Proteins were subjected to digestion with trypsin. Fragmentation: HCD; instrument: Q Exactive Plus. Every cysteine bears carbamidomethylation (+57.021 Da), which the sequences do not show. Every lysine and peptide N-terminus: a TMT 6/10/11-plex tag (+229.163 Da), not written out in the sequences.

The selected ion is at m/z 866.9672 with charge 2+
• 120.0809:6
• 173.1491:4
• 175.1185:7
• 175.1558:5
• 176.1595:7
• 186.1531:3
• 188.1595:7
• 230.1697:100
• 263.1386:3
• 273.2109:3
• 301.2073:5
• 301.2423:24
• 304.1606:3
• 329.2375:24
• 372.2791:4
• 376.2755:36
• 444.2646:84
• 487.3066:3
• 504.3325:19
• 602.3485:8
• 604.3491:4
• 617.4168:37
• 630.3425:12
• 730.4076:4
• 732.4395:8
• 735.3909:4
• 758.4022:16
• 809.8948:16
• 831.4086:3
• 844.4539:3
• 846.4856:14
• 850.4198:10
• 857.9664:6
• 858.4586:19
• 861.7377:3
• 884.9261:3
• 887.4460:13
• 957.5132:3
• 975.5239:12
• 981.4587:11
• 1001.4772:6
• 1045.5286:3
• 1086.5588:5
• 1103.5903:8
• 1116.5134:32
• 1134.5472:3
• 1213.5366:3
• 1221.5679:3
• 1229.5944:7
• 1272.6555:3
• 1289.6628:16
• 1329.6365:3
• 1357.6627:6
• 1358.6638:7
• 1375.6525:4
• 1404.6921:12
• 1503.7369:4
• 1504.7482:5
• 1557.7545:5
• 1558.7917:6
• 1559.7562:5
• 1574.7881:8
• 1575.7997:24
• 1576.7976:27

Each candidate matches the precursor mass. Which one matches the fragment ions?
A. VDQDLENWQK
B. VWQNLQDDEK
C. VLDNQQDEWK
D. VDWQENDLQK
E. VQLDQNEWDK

D
Match counts for b and y ions: 8 for A, 4 for B, 4 for C, 18 for D and 4 for E.

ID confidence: high, 99%
Peak annotations: intact tag = 230.1697 | a(1) = 301.2423 | b(1) = 329.2375 | y(1) = 376.2755 | b(2) = 444.2646 | y(2)-17 = 487.3066 | y(2) = 504.3325 | a(3) = 602.3485 | y(3) = 617.4168 | b(3) = 630.3425 | a(4) = 730.4076 | y(4) = 732.4395 | b(4) = 758.4022 | y(5) = 846.4856 | precursor-18(2+) = 857.9664 | precursor-17(2+) = 858.4586 | b(5) = 887.4460 | y(6)-18 = 957.5132 | y(6) = 975.5239 | b(6) = 1001.4772 | y(7)-17 = 1086.5588 | y(7) = 1103.5903 | b(7) = 1116.5134 | b(8) = 1229.5944 | y(8) = 1289.6628 | b(9) = 1357.6627 | b(9) M+1 = 1358.6638 | y(9) = 1404.6921